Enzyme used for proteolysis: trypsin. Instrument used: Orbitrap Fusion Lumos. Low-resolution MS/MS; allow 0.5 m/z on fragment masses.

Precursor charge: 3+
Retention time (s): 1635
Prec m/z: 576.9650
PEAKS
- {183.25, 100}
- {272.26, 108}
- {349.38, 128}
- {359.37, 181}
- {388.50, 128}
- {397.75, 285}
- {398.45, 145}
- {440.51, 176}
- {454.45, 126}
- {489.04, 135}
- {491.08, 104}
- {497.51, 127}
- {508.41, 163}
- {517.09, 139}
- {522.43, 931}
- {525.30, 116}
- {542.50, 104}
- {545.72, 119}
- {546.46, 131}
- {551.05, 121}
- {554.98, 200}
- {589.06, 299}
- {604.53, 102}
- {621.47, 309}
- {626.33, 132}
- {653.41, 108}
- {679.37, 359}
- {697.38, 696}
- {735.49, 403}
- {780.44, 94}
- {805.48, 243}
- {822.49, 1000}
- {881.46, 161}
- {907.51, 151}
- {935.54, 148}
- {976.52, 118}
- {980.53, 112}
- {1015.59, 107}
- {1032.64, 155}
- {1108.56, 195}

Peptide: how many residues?
15 residues in total.

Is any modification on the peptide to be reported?
No, none to report.

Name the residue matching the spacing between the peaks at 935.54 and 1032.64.
Peak-to-peak difference 97.10; matches proline (P), residue mass 97.05.

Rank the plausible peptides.
SYHHTAPISNVYALR (0.99)

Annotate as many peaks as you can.
b6^2	349.38
y3	359.37
b7^2	397.75
b8^2	454.45
b9-H2O^2	489.04
y9^2	517.09
y4	522.43
b4	525.30
b10^2	554.98
b11^2	604.53
y5	621.47
b5	626.33
b6-H2O	679.37
b6	697.38
y6	735.49
y7-NH3	805.48
y7	822.49
b8	907.51
y8	935.54
b9-H2O	976.52
y9-NH3	1015.59
y9	1032.64
b10	1108.56

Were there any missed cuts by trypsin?
None.

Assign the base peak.
Peak m/z 822.49 -> y7: the last 7 residues (SNVYALR), charge 1+.

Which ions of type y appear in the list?
y3, y4, y5, y6, y7, y8 and y9.